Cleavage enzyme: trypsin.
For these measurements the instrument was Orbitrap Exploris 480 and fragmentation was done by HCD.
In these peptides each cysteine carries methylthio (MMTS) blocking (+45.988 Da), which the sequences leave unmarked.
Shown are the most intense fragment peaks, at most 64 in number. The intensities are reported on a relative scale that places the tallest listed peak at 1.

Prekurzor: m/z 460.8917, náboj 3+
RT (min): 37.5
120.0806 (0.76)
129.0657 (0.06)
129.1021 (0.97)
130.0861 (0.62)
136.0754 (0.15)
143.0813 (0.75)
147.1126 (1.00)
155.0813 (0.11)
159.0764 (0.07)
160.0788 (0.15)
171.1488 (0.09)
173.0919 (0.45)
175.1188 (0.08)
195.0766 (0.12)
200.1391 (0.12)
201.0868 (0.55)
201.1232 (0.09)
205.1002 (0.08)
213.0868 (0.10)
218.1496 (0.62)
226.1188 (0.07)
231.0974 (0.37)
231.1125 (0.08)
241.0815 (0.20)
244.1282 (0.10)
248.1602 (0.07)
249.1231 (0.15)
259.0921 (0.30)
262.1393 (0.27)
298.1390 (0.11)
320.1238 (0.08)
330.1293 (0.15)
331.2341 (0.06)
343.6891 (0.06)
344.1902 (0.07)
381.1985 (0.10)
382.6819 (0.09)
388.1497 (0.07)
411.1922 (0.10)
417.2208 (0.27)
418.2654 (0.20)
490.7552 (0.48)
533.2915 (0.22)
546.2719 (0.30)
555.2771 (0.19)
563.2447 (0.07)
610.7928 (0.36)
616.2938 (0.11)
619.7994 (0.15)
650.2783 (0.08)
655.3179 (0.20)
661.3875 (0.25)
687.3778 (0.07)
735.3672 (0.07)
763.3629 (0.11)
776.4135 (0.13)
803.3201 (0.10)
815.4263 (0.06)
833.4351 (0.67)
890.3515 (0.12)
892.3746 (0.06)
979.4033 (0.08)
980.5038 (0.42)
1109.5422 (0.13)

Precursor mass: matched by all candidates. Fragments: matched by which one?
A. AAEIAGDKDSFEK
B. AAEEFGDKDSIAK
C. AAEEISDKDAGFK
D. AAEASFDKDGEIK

Candidate B. Counting the matched b and y ions gives 6 for A, 16 for B, 8 for C and 6 for D.

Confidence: 0.99
Assigned peaks: 120.0806: imm. F; 129.1021: y1-H2O; 130.0861: y1-NH3; 143.0813: b2; 147.1126: y1; 173.0919: internal AE-CO; 200.1391: y2-H2O; 201.0868: internal AE; 201.1232: y2-NH3; 218.1496: y2; 231.0974: internal EE-CO; 241.0815: internal EE-H2O; 244.1282: a3; 259.0921: internal EE; 320.1238: internal FGD; 330.1293: internal AEE; 331.2341: y3; 417.2208: y8²⁺; 418.2654: y4; 490.7552: y9²⁺; 533.2915: y5; 546.2719: y10-H2O²⁺; 555.2771: y10²⁺; 610.7928: y11-H2O²⁺; 619.7994: y11²⁺; 655.3179: y12²⁺; 661.3875: y6; 776.4135: y7; 815.4263: y8-H2O; 833.4351: y8; 980.5038: y9; 1109.5422: y10